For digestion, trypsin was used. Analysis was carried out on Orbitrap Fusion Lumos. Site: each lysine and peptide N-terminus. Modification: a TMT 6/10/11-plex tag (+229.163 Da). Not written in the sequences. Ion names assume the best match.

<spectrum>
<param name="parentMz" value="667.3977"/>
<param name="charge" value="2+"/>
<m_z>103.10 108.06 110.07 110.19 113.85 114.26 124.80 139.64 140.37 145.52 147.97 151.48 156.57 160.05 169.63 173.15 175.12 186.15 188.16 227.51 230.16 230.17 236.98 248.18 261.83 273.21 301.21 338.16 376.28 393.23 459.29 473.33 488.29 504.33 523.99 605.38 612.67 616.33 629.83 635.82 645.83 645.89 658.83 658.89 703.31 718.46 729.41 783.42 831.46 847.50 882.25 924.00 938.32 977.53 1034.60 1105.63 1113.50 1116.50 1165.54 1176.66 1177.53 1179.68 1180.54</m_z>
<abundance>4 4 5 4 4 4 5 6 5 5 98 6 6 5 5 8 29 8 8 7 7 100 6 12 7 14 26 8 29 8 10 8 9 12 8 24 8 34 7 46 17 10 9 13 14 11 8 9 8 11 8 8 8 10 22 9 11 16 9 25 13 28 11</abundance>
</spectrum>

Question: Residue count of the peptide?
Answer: It has 7 residues.

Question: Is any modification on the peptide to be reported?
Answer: Modifications to report: none.

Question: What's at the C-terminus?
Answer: Lysine, symbol K.

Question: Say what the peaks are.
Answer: 376.28 -> y1 +K, 504.33 -> y2 +Q, 605.38 -> y3 +T, 718.46 -> y4 +I, 847.50 -> y5 +E, 301.21 -> b1 +A, 616.33 -> b3 +WE, 729.41 -> b4 +I, 273.21 -> a1, 459.29 -> a2, 658.89 -> precursor-NH3++, 230.17 -> intact tag

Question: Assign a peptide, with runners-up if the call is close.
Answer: AWEITQK (0.99)